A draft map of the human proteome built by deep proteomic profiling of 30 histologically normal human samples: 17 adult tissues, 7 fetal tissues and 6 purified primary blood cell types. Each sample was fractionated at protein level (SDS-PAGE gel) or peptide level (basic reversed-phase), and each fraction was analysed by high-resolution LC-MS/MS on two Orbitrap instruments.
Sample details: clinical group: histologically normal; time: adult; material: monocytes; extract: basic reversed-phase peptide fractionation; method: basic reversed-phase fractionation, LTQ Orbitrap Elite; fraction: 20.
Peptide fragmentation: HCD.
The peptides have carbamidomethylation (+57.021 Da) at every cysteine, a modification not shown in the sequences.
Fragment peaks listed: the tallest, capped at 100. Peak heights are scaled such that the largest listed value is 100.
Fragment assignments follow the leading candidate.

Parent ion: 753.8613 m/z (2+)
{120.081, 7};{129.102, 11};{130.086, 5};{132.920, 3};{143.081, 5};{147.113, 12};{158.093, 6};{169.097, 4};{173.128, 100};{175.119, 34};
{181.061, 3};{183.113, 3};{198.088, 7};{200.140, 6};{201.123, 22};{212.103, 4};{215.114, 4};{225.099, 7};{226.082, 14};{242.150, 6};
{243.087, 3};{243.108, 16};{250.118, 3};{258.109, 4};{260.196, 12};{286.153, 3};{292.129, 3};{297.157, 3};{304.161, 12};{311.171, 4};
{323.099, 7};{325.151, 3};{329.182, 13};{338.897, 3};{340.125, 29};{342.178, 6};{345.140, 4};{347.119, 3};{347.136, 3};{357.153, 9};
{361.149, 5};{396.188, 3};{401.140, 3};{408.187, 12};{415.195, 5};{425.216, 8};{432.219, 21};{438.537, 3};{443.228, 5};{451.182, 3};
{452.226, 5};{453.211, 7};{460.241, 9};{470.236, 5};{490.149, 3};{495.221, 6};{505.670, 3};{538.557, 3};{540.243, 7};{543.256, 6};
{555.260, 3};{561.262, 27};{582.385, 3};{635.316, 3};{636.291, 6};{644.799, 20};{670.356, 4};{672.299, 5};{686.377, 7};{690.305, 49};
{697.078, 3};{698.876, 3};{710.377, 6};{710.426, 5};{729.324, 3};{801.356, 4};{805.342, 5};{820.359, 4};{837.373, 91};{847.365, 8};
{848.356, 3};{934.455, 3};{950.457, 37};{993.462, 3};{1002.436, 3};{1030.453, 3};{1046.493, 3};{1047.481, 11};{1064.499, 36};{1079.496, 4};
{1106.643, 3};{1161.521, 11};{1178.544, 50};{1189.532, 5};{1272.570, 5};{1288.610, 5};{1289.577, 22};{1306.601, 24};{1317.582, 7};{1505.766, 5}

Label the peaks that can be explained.
  120.081 imm. F
  158.093 y1-NH3
  173.128 a2
  175.119 y1
  183.113 b2-H2O
  201.123 b2
  215.114 internal QN-CO
  242.150 internal IQ
  243.108 internal QN
  258.109 internal EQ
  286.153 y2-H2O
  304.161 y2
  311.171 b3-H2O
  329.182 b3
  342.178 internal NNL
  357.153 internal QNN
  415.195 y3-NH3
  425.216 b4-H2O
  432.219 y3
  443.228 b4
  470.236 internal IQNN
  540.243 b5-NH3
  543.256 y4-H2O
  561.262 y4
  644.799 y10-H2O++
  670.356 b6
  672.299 y5-H2O
  690.305 y5
  837.373 y6
  950.457 y7
  1046.493 y8-H2O
  1047.481 y8-NH3
  1064.499 y8
  1161.521 y9-NH3
  1178.544 y9
  1289.577 y10-NH3
  1306.601 y10

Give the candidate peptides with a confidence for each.
SIQNNLFEEQER
Certainty: very strong

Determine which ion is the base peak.
The peak at m/z 173.128 belongs to a2, i.e. the first 2 residues (SI), charge 1+, minus CO.

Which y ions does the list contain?
y1, y2, y3, y4, y5, y6, y7, y8, y9 and y10.

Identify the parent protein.
TRAF-type zinc finger domain-containing protein 1 (TRAFD1, O14545), residues 209 to 220.

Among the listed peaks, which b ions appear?
b2, b3, b4 and b6.